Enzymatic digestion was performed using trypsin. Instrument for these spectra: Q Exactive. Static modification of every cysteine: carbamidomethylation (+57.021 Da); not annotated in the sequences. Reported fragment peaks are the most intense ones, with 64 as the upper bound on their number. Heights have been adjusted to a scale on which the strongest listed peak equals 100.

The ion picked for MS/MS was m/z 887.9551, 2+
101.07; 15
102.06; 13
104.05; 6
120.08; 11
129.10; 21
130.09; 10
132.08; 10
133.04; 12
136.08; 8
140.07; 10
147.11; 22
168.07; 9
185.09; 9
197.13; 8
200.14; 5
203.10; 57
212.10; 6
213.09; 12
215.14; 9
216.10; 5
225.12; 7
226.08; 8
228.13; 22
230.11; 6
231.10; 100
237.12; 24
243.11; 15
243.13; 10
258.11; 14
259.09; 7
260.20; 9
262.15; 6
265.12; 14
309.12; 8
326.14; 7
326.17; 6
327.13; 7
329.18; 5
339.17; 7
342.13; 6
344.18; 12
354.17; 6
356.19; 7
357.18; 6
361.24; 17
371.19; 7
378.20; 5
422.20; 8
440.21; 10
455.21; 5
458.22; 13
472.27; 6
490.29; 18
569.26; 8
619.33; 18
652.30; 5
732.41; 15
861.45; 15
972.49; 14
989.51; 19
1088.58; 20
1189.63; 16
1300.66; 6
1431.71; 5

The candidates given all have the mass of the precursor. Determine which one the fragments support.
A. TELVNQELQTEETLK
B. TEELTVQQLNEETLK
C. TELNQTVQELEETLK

Result: C, TELNQTVQELEETLK. The counts of b and y ions that match are 8 for A, 6 for B and 13 for C.

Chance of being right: 99%
Interpreted peaks:
147.11	y1
260.20	y2
361.24	y3
490.29	y4
619.33	y5
732.41	y6
861.45	y7
989.51	y8
1088.58	y9
1189.63	y10
231.10	b2
344.18	b3
458.22	b4
129.10	y1-H2O
130.09	y1-NH3
472.27	y4-H2O
972.49	y8-NH3
1300.66	y11-NH3
213.09	b2-H2O
326.17	b3-H2O
440.21	b4-H2O
569.26	b5-NH3
203.10	a2
197.13	int. TL-H2O
200.14	int. LN-CO
212.10	int. QT-H2O
215.14	int. TL
225.12	int. EL-H2O
228.13	int. LN
230.11	int. QT
243.11	int. NQ
243.13	int. EL
258.11	int. QE
259.09	int. EE
329.18	int. QTV
339.17	int. ELN-H2O
356.19	int. LNQ
357.18	int. ELN
371.19	int. QEL
101.07	Q immonium
102.06	E immonium